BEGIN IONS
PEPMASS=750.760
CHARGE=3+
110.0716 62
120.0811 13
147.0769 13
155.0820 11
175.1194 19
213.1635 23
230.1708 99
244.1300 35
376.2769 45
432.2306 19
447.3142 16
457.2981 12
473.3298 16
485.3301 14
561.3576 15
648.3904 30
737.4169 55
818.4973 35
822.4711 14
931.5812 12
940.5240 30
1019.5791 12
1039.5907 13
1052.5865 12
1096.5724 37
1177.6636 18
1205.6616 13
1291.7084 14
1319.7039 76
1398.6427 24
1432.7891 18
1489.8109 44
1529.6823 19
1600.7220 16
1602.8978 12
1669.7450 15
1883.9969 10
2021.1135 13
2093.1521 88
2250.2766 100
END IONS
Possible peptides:
1. [+229.1629]-SDEK[+229.1629]TWNLGLSNAK[+229.1629] - near certain
Modified residues: a TMT 6/10/11-plex tag on the N-terminus, a TMT 6/10/11-plex tag on K4 and a TMT 6/10/11-plex tag on K14 | Share of listed intensity explained: 51% | Backbone bonds with an ion: 10 of 13 | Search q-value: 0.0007 | Organism: Homo sapiens | Observed mass: 2249.258 Da
Peaks accounted for: 230.1708 (cleaved tag); 376.2769 (y1); 432.2306 (b2); 447.3142 (y2); 561.3576 (y3); 648.3904 (y4); 818.4973 (y6); 931.5812 (y7); 1019.5791 (b5); 1177.6636 (a6); 1205.6616 (b6); 1291.7084 (a7); 1319.7039 (b7); 1432.7891 (b8); 1489.8109 (b9); 1602.8978 (b10); 2250.2766 (prec)

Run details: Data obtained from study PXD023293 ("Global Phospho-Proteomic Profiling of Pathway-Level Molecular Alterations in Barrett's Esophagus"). The sample is from Homo sapiens. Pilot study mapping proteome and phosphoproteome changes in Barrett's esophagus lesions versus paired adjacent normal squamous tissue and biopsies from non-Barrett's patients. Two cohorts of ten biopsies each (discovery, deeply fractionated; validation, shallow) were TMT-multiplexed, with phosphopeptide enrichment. Sample conditions: material: esophageal biopsy; multiplexed: Barrett's esophagus, paired adjacent normal and non-Barrett's control biopsies. The proteins were cleaved with trypsin. Acquired on Q Exactive HF-X. Peaks come from MaxQuant's processed lists, in which most multiply charged fragments are given as 1+.